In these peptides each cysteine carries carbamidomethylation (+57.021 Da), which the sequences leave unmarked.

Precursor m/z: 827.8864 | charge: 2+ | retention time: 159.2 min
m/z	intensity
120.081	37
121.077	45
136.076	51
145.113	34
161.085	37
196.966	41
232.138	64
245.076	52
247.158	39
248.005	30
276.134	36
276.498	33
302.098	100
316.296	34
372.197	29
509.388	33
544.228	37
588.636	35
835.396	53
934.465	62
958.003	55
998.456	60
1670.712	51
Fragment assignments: y2 (232.138), y7 (835.396), y8 (998.456), b2 (245.076), b3 (302.098), b5 (544.228), y8-64 (934.465), Imm-Y (136.076)
Candidates, best first:
1) DEGLELYEDM[Oxidation]VLGR (very likely, 90%)
PTMs: oxidation on M10
Elemental formula: C70H111N17O27S
Monoisotopic mass: 1653.7556 Da
Backbone bonds with an ion: 6 of 13
Observed mass: 1653.758 Da
Stretches of unproven order: D1-E2, L4-E5, E8-L12, G13-R14

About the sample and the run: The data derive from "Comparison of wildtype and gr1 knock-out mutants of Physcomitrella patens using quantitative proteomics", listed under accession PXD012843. The analysed material came from Physcomitrium patens. Conditions of this sample: material: protonema; treatment: high light; time: 1 h; mixed genotypes: wild type background (plastid roGFP2 sensor line) and gr1 knockout. Protein cleavage by trypsin. Instrument and fragmentation method: Q Exactive, HCD.